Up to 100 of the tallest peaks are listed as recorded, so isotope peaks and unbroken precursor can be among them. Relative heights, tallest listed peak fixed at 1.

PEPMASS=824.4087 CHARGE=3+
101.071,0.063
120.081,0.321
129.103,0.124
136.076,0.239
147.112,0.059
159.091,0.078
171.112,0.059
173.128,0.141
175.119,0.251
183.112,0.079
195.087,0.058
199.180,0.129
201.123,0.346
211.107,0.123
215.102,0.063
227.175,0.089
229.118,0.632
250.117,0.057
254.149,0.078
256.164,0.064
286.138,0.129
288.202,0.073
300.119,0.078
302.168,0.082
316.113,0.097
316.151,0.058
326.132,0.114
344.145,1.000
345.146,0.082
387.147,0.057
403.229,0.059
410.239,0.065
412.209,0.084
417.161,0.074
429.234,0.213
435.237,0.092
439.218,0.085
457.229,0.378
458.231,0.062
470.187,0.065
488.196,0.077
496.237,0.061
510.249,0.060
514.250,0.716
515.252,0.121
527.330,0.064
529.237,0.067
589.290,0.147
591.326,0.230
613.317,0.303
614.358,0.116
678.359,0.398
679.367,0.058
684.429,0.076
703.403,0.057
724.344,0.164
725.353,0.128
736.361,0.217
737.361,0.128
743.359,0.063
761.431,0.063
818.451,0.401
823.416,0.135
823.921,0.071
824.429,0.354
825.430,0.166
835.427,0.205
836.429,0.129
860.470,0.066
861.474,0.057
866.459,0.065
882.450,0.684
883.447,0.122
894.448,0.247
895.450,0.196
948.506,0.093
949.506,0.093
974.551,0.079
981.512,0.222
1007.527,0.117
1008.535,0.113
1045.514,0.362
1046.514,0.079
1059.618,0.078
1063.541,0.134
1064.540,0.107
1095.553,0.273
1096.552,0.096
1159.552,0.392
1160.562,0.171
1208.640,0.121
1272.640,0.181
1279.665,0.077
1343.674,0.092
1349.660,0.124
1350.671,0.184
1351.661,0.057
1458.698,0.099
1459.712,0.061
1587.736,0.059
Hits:
- (+27.99)-TVDIGVVTAEDALNYGFSGVM(+15.99)LR (80%)
- T(+27.99)VDIGVVTAEDALNYGFSGVM(+15.99)LR (5%)
The peaks do not settle the modification site.
From protein: NADH dehydrogenase [ubiquinone] iron-sulfur protein 2, mitochondrial (Ndufs2, Q91WD5)
Neutral mass: 2470.204 Da
Peak identities under the best match: immonium F = 120.081; immonium Y = 136.076; internal IG = 171.112; y1 = 175.119; a2 = 201.123; b2-H2O = 211.107; internal VD = 215.102; b2 = 229.118; internal GVV = 256.164; internal DIG = 286.138; y2 = 288.202; internal AED = 316.113; a3 = 316.151; b3-H2O = 326.132; b3 = 344.145; b3 M+1 = 345.146; internal TAED = 417.161; a4 = 429.234; y3 = 435.237; b4-H2O = 439.218; b4 = 457.229; b4 M+1 = 458.231; b5-H2O = 496.237; b5 = 514.250; b5 M+1 = 515.252; y5-CH4SO = 527.330; y5 = 591.326; b6 = 613.317; y6-CH4SO = 614.358; y6 = 678.359; y6 M+1 = 679.367; y7-CH4SO = 761.431; y8-CH4SO = 818.451; b9-H2O = 866.459; y8 = 882.450; y8 M+1 = 883.447; y9-CH4SO = 981.512; y9 = 1045.514; y9 M+1 = 1046.514; y10-CH4SO = 1095.553; y10-CH4SO M+1 = 1096.552; y10 = 1159.552; y10 M+1 = 1160.562; y11-CH4SO = 1208.640; y11 = 1272.640; y12 = 1343.674; y13 = 1458.698; y13 M+1 = 1459.712; y14 = 1587.736

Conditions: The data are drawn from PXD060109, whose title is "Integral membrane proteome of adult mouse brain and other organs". Organism(s): Mus musculus. Conditions of this sample: genotype: wild type; material: heart; extract: integral membrane fraction (carbonate-extracted); time: adult. The peptides come from proteins digested with trypsin.